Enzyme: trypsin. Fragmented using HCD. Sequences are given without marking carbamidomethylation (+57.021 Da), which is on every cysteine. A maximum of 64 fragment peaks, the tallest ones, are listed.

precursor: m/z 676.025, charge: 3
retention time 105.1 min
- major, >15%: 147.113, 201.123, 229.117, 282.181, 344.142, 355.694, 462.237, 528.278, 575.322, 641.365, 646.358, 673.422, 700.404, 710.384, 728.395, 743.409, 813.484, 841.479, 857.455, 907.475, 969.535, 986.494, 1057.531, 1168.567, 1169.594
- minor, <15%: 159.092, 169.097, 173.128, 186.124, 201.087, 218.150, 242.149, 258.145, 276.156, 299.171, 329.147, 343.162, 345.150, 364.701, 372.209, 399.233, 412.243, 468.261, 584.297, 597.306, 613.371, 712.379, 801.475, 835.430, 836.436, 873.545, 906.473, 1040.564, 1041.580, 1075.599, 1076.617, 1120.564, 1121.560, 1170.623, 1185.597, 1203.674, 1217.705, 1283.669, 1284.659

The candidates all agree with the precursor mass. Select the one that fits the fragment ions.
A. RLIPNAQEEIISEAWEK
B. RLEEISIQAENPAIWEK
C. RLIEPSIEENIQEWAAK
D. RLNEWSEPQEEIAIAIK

B, namely RLEEISIQAENPAIWEK.

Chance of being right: 0.99
Annotation:
y1: 147.11
Imm-W: 159.09
int. PA: 169.10
int. IS-CO: 173.13
int. AE: 201.09
int. IS: 201.12
int. IQ: 242.15
y2-H2O: 258.15
y2: 276.16
int. PAI: 282.18
int. QAE: 329.15
b6-H2O^2: 355.69
b6^2: 364.70
y6^2: 372.21
b3: 399.23
b7-H2O^2: 412.24
y3: 462.24
int. PAIW: 468.26
b4: 528.28
y4: 575.32
y10-H2O^2: 584.30
int. PAIWE: 597.31
a5: 613.37
b5: 641.37
y5: 646.36
a6: 700.40
b6-H2O: 710.38
b6: 728.40
y6: 743.41
a7: 813.48
b7: 841.48
y7: 857.46
b8: 969.54
y8: 986.49
b9: 1040.56
y9: 1057.53
y10-NH3: 1168.57
y10: 1185.60
b11: 1283.67